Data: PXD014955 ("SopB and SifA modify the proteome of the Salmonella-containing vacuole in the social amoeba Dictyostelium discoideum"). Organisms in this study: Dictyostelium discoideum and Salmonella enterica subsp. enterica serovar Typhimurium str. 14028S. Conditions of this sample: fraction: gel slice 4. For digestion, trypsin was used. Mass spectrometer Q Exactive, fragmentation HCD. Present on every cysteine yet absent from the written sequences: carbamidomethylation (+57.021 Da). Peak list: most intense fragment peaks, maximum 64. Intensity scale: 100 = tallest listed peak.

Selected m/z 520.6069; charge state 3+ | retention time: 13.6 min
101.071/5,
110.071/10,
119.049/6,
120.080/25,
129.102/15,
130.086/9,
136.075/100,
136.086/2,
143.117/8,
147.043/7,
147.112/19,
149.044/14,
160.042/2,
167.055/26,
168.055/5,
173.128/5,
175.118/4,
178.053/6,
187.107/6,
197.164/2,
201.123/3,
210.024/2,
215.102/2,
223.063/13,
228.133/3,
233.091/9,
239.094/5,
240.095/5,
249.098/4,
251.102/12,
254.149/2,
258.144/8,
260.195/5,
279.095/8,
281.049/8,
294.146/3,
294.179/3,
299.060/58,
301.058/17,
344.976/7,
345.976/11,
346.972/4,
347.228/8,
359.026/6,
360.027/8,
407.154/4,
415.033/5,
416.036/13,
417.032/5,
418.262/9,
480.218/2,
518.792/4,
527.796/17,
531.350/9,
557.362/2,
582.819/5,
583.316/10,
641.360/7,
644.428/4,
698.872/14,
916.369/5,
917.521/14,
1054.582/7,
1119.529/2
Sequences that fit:
* YDVQHGSEILASIK (very strong)
Modifications: none
Monoisotopic mass: 1558.7991 Da
Mass error: -0.2 ppm
Share of listed intensity explained: 50%
Bonds covered: 10 of 13
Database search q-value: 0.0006
From protein: Glutamate dehydrogenase 2 (glud2, Q54VI3)
Observed mass: 1558.799 Da
Fragment matches:
  101.07 imm(Q)
  110.07 imm(H)
  129.10 y1-H2O
  130.09 y1-NH3
  136.08 imm(Y)
  147.11 y1
  187.11 int(DV-CO)
  201.12 y4-NH3²⁺
  215.10 int(DV)
  228.13 int(VQ)
  251.10 a2
  260.20 y2
  279.10 b2
  347.23 y3
  418.26 y4
  480.22 int(DVQH)
  518.79 y10-H2O²⁺
  527.80 y10²⁺
  531.35 y5
  582.82 y11-H2O²⁺
  583.32 y11-NH3²⁺
  641.36 y12²⁺
  644.43 y6
  698.87 y13²⁺
  916.37 b8
  917.52 y9
  1054.58 y10